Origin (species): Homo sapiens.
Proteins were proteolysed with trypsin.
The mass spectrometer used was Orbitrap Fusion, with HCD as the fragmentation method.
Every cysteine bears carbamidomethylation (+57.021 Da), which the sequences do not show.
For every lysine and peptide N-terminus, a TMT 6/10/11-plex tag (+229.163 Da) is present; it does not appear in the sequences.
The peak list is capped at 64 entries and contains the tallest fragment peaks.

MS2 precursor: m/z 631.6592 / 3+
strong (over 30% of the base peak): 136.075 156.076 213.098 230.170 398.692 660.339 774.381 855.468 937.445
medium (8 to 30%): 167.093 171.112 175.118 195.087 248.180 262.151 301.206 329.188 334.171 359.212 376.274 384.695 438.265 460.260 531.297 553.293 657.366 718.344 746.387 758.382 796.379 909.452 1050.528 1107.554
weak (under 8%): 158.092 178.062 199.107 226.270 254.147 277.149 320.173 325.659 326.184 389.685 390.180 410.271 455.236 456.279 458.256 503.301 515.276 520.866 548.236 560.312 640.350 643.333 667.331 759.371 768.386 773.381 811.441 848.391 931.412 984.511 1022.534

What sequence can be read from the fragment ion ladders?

Taking the precursor at m/z 631.6592 with its charge of 3+, we get a neutral mass of 1891.956 Da.

From the C-terminus, the y series, with water plus one proton (19.018) as its origin:
y1 175.118: +156.100 = R
y? 560.312: +385.194 = a stretch that the mass alone does not identify
y? 657.366: +97.054 = P
y? 855.468: +198.102 = a mass that would fit P + T
y? 984.511: +129.043 = E
From: last y ion; to: whole peptide (MH+); difference: 908.45 = a stretch that the mass alone does not identify

b series, N-terminal residue first, counted from a proton (1.007):
b1 301.206: +300.199 = A with the terminal +229.16
b2 438.265: +137.059 = H
b3 553.293: +115.028 = a gap consistent with D
b4 667.331: +114.038 = N
b5 796.379: +129.048 = E
b6 909.452: +113.073 = L/I

Sequence with mass gaps: AH{115.028}NELE{198.102}P{385.194}R. I and L are not distinguished.

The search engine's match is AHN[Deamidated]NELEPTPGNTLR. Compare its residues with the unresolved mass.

N[Deamidated] accounts for the 115.028 gap (calc. 115.027).
PT accounts for the 198.102 gap (calc. 198.100).
GNTL accounts for the 385.194 gap (calc. 385.196).
The peptide's calculated mass is 1891.959 Da.

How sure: 98%
Identified fragments: 230.170 intact tag | 855.468 y8 | 398.692 b5²⁺ | 909.452 b6 | 657.366 y6 | 438.265 b2 | 334.171 b4²⁺ | 175.118 y1 | 553.293 b3 | 301.206 b1 | 796.379 b5 | 329.188 y6²⁺ | 560.312 y5 | 667.331 b4 | 984.511 y9 | 455.236 b6²⁺ | 277.149 b3²⁺ | 768.386 a5 | 325.659 b4-NH3²⁺ | 390.180 b5-NH3²⁺ | 410.271 a2 | 389.685 b5-H2O²⁺ | 158.092 y1-NH3